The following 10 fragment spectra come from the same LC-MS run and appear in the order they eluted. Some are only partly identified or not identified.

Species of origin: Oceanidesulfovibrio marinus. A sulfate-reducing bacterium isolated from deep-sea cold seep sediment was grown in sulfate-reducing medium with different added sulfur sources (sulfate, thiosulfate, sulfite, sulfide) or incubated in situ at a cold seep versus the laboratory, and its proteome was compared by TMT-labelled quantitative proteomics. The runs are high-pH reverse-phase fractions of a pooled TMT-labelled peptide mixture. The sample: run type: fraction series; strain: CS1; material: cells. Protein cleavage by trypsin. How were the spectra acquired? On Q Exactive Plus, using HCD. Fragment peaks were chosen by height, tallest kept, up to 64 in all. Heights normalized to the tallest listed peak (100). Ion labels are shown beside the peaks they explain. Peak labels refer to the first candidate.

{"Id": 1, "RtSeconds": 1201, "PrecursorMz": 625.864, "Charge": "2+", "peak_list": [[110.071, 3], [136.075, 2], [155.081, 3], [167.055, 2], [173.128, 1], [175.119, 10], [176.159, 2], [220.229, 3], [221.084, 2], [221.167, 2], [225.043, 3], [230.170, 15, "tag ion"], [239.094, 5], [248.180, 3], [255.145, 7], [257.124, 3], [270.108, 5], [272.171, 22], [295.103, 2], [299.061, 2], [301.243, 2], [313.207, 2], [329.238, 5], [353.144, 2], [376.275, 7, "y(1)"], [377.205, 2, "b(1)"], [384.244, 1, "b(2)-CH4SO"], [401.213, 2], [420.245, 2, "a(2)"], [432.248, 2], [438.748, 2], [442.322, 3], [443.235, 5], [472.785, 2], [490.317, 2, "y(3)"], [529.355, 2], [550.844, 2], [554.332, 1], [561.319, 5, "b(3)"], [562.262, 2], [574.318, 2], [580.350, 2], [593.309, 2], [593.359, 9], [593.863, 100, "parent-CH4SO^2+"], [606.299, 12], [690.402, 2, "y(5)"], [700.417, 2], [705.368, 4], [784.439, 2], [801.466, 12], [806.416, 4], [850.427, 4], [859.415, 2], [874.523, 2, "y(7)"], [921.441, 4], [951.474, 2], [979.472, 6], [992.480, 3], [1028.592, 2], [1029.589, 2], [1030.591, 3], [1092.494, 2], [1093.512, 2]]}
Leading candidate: [+229.1629]-M[+15.9949]AIEAGGK[+229.1629] 25%

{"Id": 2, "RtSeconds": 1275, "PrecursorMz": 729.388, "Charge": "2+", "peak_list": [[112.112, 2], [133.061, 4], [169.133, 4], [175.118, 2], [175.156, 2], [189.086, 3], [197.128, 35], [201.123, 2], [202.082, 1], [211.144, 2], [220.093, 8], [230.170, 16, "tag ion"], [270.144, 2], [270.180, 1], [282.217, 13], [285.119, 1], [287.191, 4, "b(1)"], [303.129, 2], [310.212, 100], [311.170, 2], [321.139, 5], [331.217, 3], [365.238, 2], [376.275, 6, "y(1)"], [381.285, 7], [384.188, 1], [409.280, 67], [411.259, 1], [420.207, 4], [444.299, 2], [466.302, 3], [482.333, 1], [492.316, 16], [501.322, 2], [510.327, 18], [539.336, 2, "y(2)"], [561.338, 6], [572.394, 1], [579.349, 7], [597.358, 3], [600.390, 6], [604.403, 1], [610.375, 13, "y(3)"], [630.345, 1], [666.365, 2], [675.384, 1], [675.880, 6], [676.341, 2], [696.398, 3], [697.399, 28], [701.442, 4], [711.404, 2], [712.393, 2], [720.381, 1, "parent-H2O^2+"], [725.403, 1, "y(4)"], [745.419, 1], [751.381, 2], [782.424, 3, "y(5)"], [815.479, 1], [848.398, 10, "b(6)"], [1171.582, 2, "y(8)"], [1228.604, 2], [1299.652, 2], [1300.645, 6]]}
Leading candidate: [+229.1629]-GPYEGN[+0.9840]AYK[+229.1629] 90%
Formula: C61[13C]8H102N12[15N]2O20
Monoisotopic mass: 1456.7604 Da
Bonds covered: 6 of 8
Source protein: C4-dicarboxylate ABC transporter substrate-binding protein (DQK91_12090, A0A6P1ZIV7)
Order not shown by the fragments: P2-E4

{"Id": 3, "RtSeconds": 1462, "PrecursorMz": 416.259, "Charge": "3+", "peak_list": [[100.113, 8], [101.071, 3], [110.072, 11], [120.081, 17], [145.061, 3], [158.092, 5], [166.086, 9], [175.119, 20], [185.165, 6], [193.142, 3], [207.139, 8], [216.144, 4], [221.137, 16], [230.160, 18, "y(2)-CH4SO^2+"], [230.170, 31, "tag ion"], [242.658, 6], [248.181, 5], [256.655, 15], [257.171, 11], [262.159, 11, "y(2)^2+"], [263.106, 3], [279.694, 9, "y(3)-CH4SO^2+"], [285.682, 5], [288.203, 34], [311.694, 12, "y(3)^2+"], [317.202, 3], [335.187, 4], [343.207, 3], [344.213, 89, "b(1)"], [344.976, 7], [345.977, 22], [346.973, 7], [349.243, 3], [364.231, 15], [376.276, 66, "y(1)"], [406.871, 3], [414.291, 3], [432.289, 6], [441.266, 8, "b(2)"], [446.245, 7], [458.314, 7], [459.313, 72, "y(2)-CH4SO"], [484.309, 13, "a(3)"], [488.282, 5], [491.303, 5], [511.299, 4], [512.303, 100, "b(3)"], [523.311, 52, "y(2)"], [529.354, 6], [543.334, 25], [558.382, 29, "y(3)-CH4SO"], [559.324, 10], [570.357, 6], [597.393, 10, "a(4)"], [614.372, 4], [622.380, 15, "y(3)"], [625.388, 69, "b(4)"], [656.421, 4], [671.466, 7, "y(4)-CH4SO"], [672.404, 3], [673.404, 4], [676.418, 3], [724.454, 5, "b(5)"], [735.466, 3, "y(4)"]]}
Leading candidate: [+229.1629]-NPALVM[+15.9949]K[+229.1629] 99%
Formula: C50[13C]8H101N11[15N]2O14S
Monoisotopic mass: 1245.7521 Da
Bonds covered: 6 of 6
Source protein: Pyruvate:ferredoxin oxidoreductase (nifJ, A0ABX6NC80)
Order not shown by the fragments: none

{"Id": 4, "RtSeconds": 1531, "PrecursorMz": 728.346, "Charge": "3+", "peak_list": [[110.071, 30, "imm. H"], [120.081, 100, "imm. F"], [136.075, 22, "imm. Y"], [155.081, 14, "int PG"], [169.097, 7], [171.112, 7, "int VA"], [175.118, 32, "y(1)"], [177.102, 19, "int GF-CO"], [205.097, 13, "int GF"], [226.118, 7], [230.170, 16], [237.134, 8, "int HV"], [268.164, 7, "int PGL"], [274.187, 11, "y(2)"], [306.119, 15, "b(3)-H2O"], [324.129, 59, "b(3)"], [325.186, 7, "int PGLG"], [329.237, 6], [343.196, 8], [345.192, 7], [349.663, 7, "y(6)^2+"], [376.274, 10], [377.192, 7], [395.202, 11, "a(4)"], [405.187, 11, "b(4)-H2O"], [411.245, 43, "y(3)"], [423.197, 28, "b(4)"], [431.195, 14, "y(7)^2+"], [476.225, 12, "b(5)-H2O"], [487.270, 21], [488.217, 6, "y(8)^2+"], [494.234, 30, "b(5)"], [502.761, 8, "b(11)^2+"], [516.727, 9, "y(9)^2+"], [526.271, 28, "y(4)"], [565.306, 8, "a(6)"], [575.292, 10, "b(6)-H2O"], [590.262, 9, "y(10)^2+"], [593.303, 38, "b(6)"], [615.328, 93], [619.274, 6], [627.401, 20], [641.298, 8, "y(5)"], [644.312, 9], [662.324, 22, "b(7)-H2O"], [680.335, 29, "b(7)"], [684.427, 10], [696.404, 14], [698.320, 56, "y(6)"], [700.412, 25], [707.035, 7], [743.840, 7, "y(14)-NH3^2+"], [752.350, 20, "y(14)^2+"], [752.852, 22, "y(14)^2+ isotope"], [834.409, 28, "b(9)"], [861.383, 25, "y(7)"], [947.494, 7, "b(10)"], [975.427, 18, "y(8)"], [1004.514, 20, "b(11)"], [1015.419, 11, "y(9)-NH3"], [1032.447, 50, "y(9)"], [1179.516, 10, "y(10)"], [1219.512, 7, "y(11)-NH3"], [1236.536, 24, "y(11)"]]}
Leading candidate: EGHVAVSPGLGFGNYGDDHVR 99%
Formula: C95H139N29O31
Monoisotopic mass: 2182.0192 Da
Bonds covered: 17 of 20
Source protein: Aminotransferase (DQK91_00465, A0A6P1ZKY0)
Order not shown by the fragments: E1-H3, P8-G9

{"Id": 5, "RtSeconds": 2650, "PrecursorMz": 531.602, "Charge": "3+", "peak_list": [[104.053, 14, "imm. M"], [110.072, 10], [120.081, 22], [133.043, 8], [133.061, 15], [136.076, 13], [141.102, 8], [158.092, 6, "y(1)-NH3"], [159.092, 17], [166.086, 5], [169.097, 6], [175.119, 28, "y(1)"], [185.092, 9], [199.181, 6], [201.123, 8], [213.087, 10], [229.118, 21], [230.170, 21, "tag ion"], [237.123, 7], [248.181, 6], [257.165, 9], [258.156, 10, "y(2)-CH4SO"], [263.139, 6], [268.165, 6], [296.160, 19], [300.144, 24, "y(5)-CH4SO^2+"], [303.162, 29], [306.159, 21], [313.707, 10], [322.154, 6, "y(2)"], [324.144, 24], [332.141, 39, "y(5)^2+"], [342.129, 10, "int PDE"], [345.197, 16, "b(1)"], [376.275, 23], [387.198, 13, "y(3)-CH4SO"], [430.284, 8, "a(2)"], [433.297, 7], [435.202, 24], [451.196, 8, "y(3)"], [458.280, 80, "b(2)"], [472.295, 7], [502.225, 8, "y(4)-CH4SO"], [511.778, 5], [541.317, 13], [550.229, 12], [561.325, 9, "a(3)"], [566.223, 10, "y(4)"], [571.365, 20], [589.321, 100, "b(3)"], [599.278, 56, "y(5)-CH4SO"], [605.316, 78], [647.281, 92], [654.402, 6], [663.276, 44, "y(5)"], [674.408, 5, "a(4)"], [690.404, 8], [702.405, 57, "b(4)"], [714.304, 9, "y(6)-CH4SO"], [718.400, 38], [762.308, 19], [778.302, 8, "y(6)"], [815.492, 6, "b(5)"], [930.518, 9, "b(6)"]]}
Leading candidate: [+229.1629]-DLMILDPDEM[+15.9949]R 60% or [+229.1629]-DLM[+15.9949]ILDPDEMR 35%
Source protein: Adenylyl-sulfate reductase subunit beta (aprB, A0A6P1ZM66)

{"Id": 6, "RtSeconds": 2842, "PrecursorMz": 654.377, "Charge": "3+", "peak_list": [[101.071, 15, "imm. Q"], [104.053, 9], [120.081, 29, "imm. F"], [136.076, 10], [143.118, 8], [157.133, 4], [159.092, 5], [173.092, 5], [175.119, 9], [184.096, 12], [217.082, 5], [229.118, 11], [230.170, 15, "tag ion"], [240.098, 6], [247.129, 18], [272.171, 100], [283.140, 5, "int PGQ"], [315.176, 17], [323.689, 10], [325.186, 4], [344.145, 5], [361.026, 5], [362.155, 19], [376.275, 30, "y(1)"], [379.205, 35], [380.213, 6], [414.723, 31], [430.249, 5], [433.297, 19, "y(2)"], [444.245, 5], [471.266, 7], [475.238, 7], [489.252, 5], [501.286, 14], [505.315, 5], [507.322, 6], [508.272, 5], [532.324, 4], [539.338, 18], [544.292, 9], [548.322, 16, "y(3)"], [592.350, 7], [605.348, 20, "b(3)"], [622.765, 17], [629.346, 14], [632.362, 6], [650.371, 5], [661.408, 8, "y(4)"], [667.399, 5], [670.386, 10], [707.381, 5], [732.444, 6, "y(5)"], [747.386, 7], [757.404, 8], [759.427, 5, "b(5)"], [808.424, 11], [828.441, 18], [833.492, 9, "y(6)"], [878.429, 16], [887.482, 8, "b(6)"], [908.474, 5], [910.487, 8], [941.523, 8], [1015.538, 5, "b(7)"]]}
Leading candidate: [+229.1629]-IFDPGQQITAIDGK[+229.1629] 99%
Formula: C83[13C]8H147N19[15N]2O26
Monoisotopic mass: 1960.1035 Da
Bonds covered: 10 of 13
Source protein: Carbohydrate kinase family protein (DQK91_09390, A0A6P1ZHZ5)
Order not shown by the fragments: I1-D3, P4-G5

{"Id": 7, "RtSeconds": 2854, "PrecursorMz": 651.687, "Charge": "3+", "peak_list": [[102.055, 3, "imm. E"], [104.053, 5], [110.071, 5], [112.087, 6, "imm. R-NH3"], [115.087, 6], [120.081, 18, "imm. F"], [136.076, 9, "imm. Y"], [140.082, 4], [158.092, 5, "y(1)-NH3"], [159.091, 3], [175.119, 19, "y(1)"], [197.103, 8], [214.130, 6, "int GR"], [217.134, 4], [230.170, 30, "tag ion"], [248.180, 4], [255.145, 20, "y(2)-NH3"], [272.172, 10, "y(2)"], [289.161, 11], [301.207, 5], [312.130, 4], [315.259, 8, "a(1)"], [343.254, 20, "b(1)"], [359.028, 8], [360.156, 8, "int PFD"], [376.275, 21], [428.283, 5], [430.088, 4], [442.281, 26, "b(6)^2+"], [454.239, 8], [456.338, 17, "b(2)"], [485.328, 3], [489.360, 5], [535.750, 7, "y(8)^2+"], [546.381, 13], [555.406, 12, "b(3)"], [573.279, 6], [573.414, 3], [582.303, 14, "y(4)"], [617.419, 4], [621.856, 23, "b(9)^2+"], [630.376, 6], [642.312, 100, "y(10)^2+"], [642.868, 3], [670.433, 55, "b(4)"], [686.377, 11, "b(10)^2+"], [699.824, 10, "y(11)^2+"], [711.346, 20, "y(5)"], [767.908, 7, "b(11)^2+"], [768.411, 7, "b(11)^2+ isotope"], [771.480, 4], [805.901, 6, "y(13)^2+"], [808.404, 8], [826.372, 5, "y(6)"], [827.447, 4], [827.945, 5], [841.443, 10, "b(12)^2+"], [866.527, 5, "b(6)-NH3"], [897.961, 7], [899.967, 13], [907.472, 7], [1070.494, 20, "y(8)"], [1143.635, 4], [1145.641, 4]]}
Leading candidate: [+229.1629]-ILVN[+0.9840]GRPFDEYFPR 99%
Formula: C89[13C]4H138N21[15N]O24
Monoisotopic mass: 1952.0359 Da
Bonds covered: 11 of 13
Source protein: Small ribosomal subunit protein uS9 (rpsI, A0A6P1ZQ56)
Order not shown by the fragments: G5-R6, P7-F8

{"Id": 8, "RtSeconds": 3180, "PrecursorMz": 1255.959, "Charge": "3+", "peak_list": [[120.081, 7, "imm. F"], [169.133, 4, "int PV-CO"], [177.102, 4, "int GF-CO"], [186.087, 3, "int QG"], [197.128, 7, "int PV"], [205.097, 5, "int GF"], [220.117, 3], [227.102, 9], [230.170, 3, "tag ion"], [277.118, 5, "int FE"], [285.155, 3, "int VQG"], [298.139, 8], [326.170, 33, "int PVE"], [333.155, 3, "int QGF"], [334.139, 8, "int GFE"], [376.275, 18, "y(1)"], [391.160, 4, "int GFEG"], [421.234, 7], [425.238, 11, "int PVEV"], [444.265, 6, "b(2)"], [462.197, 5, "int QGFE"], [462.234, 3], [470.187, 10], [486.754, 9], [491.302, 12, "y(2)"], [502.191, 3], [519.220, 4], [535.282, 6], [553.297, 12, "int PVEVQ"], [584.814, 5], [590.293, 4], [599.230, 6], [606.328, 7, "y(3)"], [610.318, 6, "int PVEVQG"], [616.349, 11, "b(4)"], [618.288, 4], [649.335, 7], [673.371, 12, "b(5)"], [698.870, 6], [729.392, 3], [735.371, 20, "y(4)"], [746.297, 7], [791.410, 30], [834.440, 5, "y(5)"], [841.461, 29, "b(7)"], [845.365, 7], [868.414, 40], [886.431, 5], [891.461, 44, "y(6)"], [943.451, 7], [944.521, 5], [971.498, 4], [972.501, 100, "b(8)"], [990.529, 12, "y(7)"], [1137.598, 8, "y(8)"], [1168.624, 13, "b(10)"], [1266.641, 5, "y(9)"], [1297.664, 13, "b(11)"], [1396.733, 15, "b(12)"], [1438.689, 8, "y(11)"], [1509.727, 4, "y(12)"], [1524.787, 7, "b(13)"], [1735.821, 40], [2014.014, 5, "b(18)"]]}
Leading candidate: [+229.1629]-VDTAGPAMPVEVQGFEGVP[+15.9949]EAGDEFVGVEDDK[+229.1629] picked at isotope +1 90%
Formula: C159[13C]8H256N36[15N]2O58S
Monoisotopic mass: 3763.8180 Da
Bonds covered: 21 of 31
Source protein: Translation initiation factor IF-2 (infB, A0A6P1ZGM7)
Order not shown by the fragments: V1-D2, T3-A4, P6-A7, P9-V10, G14-V18, P19-E20, G22-D23

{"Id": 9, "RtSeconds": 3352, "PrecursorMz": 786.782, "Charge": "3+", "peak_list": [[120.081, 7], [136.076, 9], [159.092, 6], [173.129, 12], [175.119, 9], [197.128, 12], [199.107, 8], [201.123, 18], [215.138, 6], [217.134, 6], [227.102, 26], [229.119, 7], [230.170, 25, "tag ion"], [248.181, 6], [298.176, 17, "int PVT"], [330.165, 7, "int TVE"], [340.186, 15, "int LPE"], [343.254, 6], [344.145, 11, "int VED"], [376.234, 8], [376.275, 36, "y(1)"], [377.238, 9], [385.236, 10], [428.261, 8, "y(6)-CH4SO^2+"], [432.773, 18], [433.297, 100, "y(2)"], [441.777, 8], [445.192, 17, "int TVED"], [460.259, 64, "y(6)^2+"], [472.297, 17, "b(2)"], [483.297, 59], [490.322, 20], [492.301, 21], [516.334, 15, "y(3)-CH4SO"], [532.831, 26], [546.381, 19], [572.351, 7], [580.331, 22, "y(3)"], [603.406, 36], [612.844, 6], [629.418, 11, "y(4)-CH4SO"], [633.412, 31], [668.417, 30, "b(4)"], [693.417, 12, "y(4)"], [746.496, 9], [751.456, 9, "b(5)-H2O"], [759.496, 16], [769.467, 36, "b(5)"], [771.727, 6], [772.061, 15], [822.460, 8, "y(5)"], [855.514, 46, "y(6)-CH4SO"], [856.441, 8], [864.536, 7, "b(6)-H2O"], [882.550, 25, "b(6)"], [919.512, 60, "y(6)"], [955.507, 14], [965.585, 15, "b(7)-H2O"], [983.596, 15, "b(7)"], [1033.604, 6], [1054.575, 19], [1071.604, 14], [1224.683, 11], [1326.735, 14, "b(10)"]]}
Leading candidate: [+229.1629]-ELPVTITVEDLPELM[+15.9949]GK[+229.1629] 99%
Formula: C100[13C]8H182N20[15N]2O33S
Monoisotopic mass: 2357.3169 Da
Bonds covered: 12 of 16
Order not shown by the fragments: E1-L2, P3-V4, V8-D10

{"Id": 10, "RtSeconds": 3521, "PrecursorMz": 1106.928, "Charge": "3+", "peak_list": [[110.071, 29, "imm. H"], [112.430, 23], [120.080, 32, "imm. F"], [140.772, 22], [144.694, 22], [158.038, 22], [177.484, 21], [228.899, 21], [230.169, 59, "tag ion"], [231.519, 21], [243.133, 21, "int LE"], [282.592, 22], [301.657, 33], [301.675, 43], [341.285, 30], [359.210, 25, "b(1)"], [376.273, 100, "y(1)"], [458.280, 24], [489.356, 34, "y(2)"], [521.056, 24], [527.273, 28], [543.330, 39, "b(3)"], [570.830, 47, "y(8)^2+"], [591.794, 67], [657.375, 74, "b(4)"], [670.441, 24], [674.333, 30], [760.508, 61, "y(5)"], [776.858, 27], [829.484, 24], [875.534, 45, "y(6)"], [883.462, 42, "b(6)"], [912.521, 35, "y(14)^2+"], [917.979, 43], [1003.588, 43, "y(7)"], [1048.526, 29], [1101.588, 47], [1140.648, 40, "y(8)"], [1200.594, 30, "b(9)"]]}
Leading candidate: [+229.1629]-ELANPESTEFFLNLLETHQDGTILK[+229.1629] picked at isotope +1 98%
Formula: C144[13C]8H239N33[15N]2O47
Monoisotopic mass: 3316.7597 Da
Bonds covered: 12 of 24
Source protein: HEAT repeat domain-containing protein (DQK91_12870, A0A6P1ZFV3)
Order not shown by the fragments: L2-A3, P5-E6, S7-E9, L12-T17, G21-I23